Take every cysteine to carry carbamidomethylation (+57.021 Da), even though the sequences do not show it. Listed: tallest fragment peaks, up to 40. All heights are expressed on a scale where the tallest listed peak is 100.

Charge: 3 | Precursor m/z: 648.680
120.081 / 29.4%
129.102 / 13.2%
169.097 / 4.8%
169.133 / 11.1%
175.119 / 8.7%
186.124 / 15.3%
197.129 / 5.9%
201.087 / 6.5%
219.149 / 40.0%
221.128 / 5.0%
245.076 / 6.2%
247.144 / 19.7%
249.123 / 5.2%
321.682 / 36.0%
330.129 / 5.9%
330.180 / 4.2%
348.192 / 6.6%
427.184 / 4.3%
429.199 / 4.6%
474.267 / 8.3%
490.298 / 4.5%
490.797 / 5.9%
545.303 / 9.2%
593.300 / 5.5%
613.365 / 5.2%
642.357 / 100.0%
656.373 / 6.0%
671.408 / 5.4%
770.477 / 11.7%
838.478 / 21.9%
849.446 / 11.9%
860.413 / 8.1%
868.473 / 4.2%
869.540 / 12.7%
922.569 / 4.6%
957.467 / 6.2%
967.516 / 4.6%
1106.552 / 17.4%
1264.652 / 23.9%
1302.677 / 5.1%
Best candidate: VFTFGKPAEEPVPAAVER - 99%
Explained intensity: 81%; Bonds covered: 9 of 17; Order not shown by the fragments: V1-F2, F4-K6, P7-E9, P11-V12, A15-E17
Annotated peaks: imm(F) at 120.08, internal-PA at 169.10, internal-PV-CO at 169.13, y1+ at 175.12, internal-GK at 186.12, internal-PV at 197.13, internal-AE at 201.09, a2+ at 219.15, internal-FT-CO at 221.13, b2+ at 247.14, internal-FT at 249.12, y6++ at 321.68, internal-AEE at 330.13, b3-H2O+ at 330.18, b3+ at 348.19, internal-PAEE at 427.18, y4+ at 474.27, y5+ at 545.30, b11-H2O++ at 593.30, y6+ at 642.36, y8+ at 838.48, y16++ at 849.45, y9+ at 967.52, b10+ at 1106.55, y12+ at 1264.65, b12+ at 1302.68

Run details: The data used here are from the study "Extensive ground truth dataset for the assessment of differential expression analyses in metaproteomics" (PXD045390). Digestion of the proteins employed trypsin. The fragmentation method was HCD, and the measurements were made on Orbitrap Exploris 480.